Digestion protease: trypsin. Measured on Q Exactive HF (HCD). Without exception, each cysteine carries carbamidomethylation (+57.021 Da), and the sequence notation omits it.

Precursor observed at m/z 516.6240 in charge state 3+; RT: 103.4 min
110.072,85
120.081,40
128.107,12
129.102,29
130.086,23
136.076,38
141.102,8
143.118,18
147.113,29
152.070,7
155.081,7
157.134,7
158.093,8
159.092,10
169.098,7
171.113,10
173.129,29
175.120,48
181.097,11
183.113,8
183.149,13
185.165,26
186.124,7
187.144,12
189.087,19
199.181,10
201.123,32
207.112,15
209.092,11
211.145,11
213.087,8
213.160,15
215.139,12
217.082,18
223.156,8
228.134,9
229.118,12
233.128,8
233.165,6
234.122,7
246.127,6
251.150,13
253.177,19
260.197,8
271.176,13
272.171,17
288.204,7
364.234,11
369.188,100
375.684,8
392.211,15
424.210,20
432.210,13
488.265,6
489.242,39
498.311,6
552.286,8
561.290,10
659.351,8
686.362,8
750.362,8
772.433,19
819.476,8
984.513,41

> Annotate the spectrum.
110.072 H immonium | 158.093 y1-NH3 | 173.129 a2 | 175.120 y1 | 183.113 b2-H2O | 201.123 b2 | 228.134 internal-GIG | 364.234 internal-ILH | 489.242 y5 | 552.286 y11-H2O++ | 561.290 y11++ | 659.351 y7 | 772.433 y8 | 984.513 y10

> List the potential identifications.
VTILHPDLGIGGAER
Confidence: very strong, 99%

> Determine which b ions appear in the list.
b2.

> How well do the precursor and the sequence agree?
The theoretical m/z is 516.6229, which gives an error of +2.2 ppm.

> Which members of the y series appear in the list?
y1, y5, y7, y8, y10 and y11.